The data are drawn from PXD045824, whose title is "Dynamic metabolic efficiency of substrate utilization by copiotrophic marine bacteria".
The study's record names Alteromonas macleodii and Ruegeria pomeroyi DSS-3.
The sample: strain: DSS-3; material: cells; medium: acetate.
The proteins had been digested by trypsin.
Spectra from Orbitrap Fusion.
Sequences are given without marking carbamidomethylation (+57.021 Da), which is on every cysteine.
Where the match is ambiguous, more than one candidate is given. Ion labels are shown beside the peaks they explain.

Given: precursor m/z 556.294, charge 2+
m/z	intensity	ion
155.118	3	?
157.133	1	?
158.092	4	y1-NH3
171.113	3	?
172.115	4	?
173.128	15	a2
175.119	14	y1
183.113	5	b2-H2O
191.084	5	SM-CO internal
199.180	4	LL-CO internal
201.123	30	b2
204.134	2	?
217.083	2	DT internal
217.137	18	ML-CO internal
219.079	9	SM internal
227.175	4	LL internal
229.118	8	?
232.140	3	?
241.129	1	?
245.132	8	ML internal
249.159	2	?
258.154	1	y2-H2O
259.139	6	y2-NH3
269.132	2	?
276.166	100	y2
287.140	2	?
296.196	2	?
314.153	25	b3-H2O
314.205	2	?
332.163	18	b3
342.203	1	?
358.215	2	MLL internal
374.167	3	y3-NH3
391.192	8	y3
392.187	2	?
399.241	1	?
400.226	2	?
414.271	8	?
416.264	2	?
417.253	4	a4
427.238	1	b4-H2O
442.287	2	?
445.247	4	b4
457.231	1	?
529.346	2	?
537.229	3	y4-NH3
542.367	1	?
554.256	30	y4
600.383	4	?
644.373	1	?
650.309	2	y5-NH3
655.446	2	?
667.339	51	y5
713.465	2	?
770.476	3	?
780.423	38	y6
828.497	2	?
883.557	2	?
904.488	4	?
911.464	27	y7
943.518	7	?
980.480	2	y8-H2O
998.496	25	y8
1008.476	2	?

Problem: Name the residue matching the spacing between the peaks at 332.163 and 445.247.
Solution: The spacing of 113.084 matches leucine or isoleucine (L/I), whose residue mass is 113.084.

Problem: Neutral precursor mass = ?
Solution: Computed: 1110.573 Da. Method: (m/z − 1.00728) × 2.

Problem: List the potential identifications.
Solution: LSMLLYDTR
Reliability: confident, 99%
Alternative assignments: n/a